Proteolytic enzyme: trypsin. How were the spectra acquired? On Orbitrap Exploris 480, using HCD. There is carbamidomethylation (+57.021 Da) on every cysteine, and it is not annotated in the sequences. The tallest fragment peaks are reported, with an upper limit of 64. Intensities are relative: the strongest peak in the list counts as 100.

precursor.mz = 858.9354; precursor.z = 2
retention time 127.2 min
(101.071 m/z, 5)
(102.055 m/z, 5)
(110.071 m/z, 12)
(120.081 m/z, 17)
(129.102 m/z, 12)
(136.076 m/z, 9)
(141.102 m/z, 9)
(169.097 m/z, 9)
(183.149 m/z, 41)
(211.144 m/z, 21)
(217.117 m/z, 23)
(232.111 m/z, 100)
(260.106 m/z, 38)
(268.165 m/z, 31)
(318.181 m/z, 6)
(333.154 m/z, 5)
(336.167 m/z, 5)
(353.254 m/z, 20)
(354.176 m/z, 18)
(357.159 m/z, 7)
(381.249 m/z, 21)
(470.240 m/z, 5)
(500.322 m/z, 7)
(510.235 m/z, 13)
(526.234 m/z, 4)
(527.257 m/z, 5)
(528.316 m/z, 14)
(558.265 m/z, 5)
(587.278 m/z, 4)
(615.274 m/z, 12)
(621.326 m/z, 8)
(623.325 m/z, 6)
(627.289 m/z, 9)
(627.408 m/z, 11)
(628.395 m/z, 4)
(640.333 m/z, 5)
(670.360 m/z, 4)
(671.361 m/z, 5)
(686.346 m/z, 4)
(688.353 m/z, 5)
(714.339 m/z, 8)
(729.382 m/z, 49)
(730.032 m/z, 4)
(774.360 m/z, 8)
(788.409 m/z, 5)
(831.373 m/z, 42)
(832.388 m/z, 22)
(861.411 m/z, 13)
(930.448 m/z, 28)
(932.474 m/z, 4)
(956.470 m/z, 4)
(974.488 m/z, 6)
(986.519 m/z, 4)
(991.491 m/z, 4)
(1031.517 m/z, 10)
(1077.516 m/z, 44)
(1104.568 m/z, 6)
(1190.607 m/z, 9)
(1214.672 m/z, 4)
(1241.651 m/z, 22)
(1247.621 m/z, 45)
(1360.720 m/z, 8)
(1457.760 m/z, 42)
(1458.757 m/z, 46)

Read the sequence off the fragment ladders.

At charge 2+, a precursor m/z of 858.9354 gives a neutral mass of 1715.856 Da.

We read the y series from the C-terminus, starting from water plus a proton (19.018):
y2 217.117: +198.099 = a gap that could be P + T
y3 354.176: +137.059 = H
y5 627.289: +273.113 = a gap that could be C(+57.02) + L/I, or S + W
y6 774.360: +147.071 = F
y7 831.373: +57.013 = G
y8 930.448: +99.075 = V
y9 1077.516: +147.068 = F
y10 1190.607: +113.091 = L/I
y11 1247.621: +57.014 = G
y12 1360.720: +113.099 = L/I
y13 1457.760: +97.040 = P
Last y ion to whole peptide (MH+): 259.10 = a gap that could be C(+57.02) + V, or M + Q

b series read N-terminus first; origin at a proton (1.007):
b2 260.106: +259.099 = a gap that could be C(+57.02) + V, or M + Q
b3 357.159: +97.053 = P
b4 470.240: +113.081 = L/I
b5 527.257: +57.017 = G

Result: [259.099]PLGLFVGF[273.113]H[198.099], incomplete where a mass is shown. Read L as L or I.

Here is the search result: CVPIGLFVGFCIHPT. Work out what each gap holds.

259.099 = C(cam)V (calculated 259.099)
273.113 = C(cam)I (calculated 273.115)
198.099 = PT (calculated 198.100)
Calculated mass 1715.853 Da; observed 1715.856 Da.

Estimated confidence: 0.99
Peak assignments: y1-H2O at 102.055, Imm-H at 110.071, Imm-F at 120.081, int PI-CO at 183.149, int PI at 211.144, y2 at 217.117, a2 at 232.111, b2 at 260.106, int PIG at 268.165, int GLF at 318.181, y3-H2O at 336.167, y3 at 354.176, b3 at 357.159, int PIGL at 381.249, b4 at 470.240, b5 at 527.257, int PIGLF at 528.316, y5 at 627.289, y13 2+ at 729.382, y6 at 774.360, y7 at 831.373, y8 at 930.448, y9 at 1077.516, y10 at 1190.607, y11 at 1247.621, y12 at 1360.720, y13 at 1457.760, y13 isotope at 1458.757